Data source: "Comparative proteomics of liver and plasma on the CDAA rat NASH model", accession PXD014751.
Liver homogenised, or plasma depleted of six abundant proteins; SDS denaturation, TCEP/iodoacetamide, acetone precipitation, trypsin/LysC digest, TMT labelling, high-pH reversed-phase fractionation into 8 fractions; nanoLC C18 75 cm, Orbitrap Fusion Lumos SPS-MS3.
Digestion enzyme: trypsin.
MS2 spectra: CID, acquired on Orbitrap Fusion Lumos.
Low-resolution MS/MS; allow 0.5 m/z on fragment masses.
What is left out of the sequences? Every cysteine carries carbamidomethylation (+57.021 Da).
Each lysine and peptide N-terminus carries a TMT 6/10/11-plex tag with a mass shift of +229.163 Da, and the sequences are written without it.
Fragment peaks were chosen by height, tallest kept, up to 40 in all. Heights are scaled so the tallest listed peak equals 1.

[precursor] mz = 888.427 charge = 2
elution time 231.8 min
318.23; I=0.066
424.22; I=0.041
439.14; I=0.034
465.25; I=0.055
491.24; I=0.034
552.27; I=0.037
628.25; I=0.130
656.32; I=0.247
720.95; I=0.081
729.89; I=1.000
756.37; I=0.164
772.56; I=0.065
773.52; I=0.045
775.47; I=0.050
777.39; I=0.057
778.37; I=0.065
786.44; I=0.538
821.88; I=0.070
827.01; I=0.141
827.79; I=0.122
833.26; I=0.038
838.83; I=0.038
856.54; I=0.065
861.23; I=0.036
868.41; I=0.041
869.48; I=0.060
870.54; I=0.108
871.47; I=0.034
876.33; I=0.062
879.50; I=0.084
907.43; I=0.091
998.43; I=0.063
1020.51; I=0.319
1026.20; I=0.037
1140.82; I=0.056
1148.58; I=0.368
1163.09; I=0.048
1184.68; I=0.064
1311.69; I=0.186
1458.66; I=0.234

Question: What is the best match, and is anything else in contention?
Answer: NFTGEEIQYM(+15.99)LW (high)

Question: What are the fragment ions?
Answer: y2 = 318.23 | y3 = 465.25 | y4 = 628.25 | y5 = 756.37 | y6 = 869.48 | y7 = 998.43 | b2 = 491.24 | b5 = 778.37 | b6 = 907.43 | b7 = 1020.51 | b8 = 1148.58 | b9 = 1311.69 | b10 = 1458.66 | precursor-H2O++ = 879.50

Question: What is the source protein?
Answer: Ornithine transcarbamylase, mitochondrial (Otc, P00481), residues 47 to 58.